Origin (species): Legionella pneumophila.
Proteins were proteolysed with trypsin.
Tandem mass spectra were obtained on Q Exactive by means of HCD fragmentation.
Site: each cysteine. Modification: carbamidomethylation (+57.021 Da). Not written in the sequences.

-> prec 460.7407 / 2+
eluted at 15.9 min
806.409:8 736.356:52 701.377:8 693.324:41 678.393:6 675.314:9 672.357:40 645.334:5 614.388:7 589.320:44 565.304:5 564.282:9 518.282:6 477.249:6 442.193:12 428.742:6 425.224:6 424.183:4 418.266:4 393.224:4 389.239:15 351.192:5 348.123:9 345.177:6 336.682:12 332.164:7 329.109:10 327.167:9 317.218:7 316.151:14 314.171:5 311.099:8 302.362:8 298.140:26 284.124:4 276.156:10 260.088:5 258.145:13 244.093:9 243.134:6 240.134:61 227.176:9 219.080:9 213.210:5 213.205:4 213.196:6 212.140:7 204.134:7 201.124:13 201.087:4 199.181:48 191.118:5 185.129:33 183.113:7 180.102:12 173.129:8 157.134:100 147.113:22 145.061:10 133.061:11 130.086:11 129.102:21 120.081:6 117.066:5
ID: ALM[Oxidation]AELEK [very strong]
Precursor mass error: -1.8 ppm | Share of listed intensity explained: 46% | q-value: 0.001 | Neutral mass: 919.467 Da
Fragment matches: y1 = 147.113, y2 = 276.156, y3 = 389.239, y4 = 518.282, y5 = 589.320, y6 = 736.356, y7^2 = 425.224, b2 = 185.129, b3 = 332.164, b6 = 645.334, y1-H2O = 129.102, y1-NH3 = 130.086, y2-H2O = 258.145, y6-CH4SO = 672.357, y7-CH4SO^2 = 393.224, a2 = 157.134, p-CH4SO^2 = 428.742, int. AEL = 314.171, int. M[Oxidation]AE = 348.123